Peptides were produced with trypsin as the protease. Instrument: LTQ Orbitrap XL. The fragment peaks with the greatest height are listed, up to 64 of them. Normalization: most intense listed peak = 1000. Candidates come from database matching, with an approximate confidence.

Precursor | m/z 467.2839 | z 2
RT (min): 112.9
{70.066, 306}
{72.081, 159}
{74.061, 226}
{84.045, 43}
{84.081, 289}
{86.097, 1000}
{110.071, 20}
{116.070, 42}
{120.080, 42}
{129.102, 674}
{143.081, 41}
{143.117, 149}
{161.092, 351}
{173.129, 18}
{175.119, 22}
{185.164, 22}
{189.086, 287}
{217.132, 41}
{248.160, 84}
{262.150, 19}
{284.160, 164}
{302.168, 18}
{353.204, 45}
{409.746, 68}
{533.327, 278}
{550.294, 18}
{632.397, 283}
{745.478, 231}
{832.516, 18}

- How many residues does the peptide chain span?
  Residues: 9.

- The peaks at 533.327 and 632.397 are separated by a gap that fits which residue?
  The residue mass of valine (V) is 99.068, which matches the gap of 99.070.

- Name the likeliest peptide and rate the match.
  1. TSLVTALTK | 0.99

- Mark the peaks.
  248.16: y2 | 533.33: y5 | 632.40: y6 | 745.48: y7 | 832.52: y8 | 189.09: b2 | 302.17: b3 | 129.10: y1-H2O | 284.16: b3-H2O | 74.06: a1 | 161.09: a2 | 72.08: imm. V | 84.08: imm. K-NH3 | 86.10: imm. L/I

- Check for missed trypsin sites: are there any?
  No.

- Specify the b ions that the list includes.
  b2 and b3.